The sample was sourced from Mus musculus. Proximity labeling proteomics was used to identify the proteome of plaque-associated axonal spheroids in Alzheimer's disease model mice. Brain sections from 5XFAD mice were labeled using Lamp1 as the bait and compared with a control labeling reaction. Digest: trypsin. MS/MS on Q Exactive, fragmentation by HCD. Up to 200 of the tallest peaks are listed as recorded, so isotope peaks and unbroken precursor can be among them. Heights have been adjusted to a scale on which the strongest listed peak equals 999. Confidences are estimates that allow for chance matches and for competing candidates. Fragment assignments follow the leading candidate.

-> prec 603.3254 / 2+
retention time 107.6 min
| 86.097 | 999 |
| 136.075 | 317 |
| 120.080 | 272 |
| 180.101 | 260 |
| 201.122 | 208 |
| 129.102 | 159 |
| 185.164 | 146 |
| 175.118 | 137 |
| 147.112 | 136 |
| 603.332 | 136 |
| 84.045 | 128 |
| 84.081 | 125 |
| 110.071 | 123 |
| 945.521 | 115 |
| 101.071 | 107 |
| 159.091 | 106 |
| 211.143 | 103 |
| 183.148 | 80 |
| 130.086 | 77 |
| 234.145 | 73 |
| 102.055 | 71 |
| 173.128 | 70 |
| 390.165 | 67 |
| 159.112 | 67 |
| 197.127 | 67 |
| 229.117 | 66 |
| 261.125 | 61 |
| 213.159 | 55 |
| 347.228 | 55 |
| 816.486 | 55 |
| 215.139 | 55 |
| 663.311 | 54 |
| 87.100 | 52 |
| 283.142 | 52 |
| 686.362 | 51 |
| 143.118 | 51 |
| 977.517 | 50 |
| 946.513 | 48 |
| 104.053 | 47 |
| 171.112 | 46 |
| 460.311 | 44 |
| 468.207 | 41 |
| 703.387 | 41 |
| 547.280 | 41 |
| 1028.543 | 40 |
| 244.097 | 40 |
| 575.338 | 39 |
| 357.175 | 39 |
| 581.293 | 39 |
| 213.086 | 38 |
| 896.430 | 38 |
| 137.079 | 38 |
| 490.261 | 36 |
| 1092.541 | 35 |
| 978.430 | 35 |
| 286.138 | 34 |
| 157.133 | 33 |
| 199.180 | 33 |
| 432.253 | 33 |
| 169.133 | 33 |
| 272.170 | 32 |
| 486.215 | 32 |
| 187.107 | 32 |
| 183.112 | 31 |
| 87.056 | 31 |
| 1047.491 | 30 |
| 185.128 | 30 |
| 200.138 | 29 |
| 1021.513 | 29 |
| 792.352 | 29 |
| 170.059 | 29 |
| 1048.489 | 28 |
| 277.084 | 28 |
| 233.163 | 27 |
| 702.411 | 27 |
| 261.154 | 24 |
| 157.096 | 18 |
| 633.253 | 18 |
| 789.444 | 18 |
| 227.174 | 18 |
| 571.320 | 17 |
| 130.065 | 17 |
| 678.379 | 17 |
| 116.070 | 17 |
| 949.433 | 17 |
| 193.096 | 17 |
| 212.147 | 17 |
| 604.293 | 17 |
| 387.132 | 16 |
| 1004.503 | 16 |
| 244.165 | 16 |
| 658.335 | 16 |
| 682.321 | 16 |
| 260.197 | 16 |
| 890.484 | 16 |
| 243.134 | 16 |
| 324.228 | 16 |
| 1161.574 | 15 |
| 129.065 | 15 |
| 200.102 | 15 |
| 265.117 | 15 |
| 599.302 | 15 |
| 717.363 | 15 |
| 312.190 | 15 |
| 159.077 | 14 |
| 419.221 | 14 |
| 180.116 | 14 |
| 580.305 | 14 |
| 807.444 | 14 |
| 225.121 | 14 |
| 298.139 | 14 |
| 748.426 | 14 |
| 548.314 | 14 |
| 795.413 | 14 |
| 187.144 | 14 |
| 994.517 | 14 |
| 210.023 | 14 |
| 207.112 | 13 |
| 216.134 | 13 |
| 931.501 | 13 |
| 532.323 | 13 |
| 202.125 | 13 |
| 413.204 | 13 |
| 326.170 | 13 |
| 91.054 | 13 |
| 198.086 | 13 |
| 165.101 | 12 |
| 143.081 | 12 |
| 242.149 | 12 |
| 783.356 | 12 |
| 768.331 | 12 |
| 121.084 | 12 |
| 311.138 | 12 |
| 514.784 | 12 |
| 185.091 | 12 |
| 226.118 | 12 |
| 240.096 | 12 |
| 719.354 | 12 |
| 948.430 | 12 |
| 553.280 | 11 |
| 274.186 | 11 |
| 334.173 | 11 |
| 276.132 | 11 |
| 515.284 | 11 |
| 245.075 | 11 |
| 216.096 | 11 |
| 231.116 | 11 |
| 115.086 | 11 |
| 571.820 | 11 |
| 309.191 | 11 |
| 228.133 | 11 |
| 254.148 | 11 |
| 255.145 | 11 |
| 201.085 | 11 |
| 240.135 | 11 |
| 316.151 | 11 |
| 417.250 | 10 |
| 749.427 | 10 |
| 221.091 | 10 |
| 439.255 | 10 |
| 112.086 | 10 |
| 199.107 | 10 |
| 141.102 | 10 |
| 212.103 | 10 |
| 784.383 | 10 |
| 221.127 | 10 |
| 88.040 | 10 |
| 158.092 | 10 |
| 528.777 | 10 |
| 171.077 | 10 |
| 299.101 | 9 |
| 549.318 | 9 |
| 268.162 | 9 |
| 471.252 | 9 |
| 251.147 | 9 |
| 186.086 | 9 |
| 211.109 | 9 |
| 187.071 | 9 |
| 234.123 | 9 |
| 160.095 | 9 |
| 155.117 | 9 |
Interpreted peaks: imm L/I 86.097, y1-18 129.102, y1 147.112, imm E-18 84.045, imm K-17 84.081, y8 945.521, imm Q 101.071, y1-17 130.086, y2 234.145, imm E 102.055, b3 390.165, b2-64 197.127, b2 261.125, y3 347.228, y7 816.486, imm L/I iso1 87.100, y6-17 686.362, imm M 104.053, y4 460.311, y6 703.387, y5 575.338, internal-LQD 357.175, y9 1092.541, internal-ELQD 486.215, parent-64^2 571.320, y2-18 216.134, b3-64 326.170, parent-64^2 iso1 571.820, b4-64 439.255, imm D 88.040
Peptide call: IM(+15.99)ELQDILSK, 99%
Mods: oxidation on M2
Formula: C52H92N12O18S
Theoretical neutral mass: 1204.6373 Da
Mass error: -0.9 ppm
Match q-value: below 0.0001
From protein: Protein kinase C-binding protein NELL2 (Nell2, Q61220)
Protein's organism: Mus musculus
Measured neutral mass: 1204.636 Da